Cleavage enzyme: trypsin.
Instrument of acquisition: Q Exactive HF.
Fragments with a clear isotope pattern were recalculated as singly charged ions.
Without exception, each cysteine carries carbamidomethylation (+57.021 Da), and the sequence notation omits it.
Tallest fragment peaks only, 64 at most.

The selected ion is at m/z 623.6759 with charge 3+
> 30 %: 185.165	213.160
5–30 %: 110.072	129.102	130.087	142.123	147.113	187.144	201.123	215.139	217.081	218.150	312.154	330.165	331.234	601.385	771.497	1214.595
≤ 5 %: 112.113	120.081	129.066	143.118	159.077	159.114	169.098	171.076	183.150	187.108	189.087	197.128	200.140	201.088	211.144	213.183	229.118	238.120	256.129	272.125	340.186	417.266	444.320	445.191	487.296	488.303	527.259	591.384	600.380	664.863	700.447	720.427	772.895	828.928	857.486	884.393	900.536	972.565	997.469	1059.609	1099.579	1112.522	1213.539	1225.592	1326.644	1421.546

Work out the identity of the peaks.
147.113 (y1 +K), 218.150 (y2 +A), 331.234 (y3 +I), 444.320 (y4 +L), 591.384 (y5 +F), 720.427 (y6 +E), 857.486 (y7 +H), 1099.579 (y10 +GNA), 828.928 (y15++), 213.160 (b2 +LV), 129.102 (y1-H2O), 130.087 (y1-NH3), 200.140 (y2-H2O), 201.123 (y2-NH3), 185.165 (a2), 187.144 (int(IT-CO)), 189.087 (int(TD-CO)), 197.128 (int(IT-H2O)), 215.139 (int(IT)), 217.081 (int(TD)), 229.118 (int(DL)), 312.154 (int(ITD-H2O)), 330.165 (int(ITD)), 445.191 (int(TDLD)), 527.259 (int(HEFL)), 110.072 (imm H), 120.081 (imm F)

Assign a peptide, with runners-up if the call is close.
LVITDLDGNAHEFLIAK
Confidence in the match: 0.99

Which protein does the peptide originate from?
DNA-directed RNA polymerase subunit beta' (rpoC, Q0K607), residues 1182 to 1198.